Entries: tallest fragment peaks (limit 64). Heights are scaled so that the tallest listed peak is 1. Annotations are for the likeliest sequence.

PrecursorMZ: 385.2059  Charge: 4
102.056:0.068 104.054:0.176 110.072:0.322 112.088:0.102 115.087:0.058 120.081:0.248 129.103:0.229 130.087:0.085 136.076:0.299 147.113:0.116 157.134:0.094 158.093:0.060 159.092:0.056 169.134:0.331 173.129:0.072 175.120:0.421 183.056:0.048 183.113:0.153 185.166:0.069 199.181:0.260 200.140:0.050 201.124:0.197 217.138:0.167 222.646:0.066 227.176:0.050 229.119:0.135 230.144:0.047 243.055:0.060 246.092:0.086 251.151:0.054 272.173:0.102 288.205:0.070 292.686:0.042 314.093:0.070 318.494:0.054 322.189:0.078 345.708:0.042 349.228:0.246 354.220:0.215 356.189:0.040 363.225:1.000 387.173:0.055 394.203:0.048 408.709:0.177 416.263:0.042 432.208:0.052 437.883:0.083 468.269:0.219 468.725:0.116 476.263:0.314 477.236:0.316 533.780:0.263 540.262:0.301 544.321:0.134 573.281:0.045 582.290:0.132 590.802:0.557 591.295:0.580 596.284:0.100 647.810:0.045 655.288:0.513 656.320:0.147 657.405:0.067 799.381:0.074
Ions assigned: y1+ +R = 175.120; y3+++ +GR = 130.087; y4++ +A = 230.144; y7++ +NNE = 408.709; y8++ +H = 477.236; y8+++ = 318.494; y9++ +L = 533.780; y9+++ = 356.189; y10++ +N = 590.802; y10+++ = 394.203; y11++ +M = 656.320; y11+++ = 437.883; b2+ +IL = 227.176; y1-NH3+ = 158.093; y7-NH3+ = 799.381; y8-NH3++ = 468.725; y10-NH3++ = 582.290; y11-NH3++ = 647.810; a2+ = 199.181; immonium E = 102.056; immonium M = 104.054; immonium H = 110.072; immonium R-NH3 = 112.088
Candidate: ILMNLHNNEAGRR (99%)
Mods: none | Precursor error: +0.1 ppm | Backbone bonds with an ion: 8 of 12 | Protein match: Protein Wnt-5a (WNT5A, P41221) | Residues: 216-228 | Taxon: Homo sapiens | Neutral mass: 1536.794 Da | Order taken from the database: N7-E9, G11-R12

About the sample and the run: The sample under study is from Homo sapiens. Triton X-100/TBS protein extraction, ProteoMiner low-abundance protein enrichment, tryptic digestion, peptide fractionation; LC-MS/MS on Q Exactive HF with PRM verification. The sample: material: bladder tissue; method: LC-MS/MS, Q Exactive HF. Digestion protease: trypsin. Tandem mass spectra were obtained by HCD.